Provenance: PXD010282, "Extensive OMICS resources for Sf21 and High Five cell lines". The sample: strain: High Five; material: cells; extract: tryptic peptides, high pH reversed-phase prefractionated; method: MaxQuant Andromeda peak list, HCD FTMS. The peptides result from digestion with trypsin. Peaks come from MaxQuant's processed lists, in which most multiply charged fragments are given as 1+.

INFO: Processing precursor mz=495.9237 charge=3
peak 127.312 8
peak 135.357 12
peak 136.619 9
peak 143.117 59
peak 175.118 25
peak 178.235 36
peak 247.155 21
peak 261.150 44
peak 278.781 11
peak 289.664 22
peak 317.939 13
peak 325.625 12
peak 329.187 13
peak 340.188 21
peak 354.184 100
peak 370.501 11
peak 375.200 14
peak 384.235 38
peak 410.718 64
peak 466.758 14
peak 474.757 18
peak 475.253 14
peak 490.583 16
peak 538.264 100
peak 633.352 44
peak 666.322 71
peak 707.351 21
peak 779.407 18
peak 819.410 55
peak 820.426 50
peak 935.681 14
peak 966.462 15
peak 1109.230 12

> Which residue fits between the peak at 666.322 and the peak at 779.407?
The residue matching the gap of 113.085 is leucine or isoleucine (L/I), residue mass 113.084.

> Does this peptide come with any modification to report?
No, there is none to report.

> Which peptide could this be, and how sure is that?
RVQHGELQYAER
How sure: near certain, 99%

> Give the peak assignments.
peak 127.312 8 [n/a]
peak 135.357 12 [n/a]
peak 136.619 9 [n/a]
peak 143.117 59 [n/a]
peak 175.118 25 [y1]
peak 178.235 36 [n/a]
peak 247.155 21 [n/a]
peak 261.150 44 [b4^2]
peak 278.781 11 [n/a]
peak 289.664 22 [b5^2]
peak 317.939 13 [n/a]
peak 325.625 12 [n/a]
peak 329.187 13 [n/a]
peak 340.188 21 [n/a]
peak 354.184 100 [b6^2]
peak 370.501 11 [n/a]
peak 375.200 14 [y3]
peak 384.235 38 [b3]
peak 410.718 64 [b7^2]
peak 466.758 14 [n/a]
peak 474.757 18 [b8^2]
peak 475.253 14 [n/a]
peak 490.583 16 [n/a]
peak 538.264 100 [y4]
peak 633.352 44 [n/a]
peak 666.322 71 [y5]
peak 707.351 21 [b6]
peak 779.407 18 [y6]
peak 819.410 55 [n/a]
peak 820.426 50 [n/a]
peak 935.681 14 [n/a]
peak 966.462 15 [n/a]
peak 1109.230 12 [n/a]

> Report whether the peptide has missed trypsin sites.
1; cleavage was missed after R1.

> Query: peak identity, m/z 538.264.
m/z 538.264 is assigned as y4, that is, the last 4 residues (YAER), charge 1+.

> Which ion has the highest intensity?
What appears at m/z 354.184 is b6^2, namely the first 6 residues (RVQHGE), charge 2+.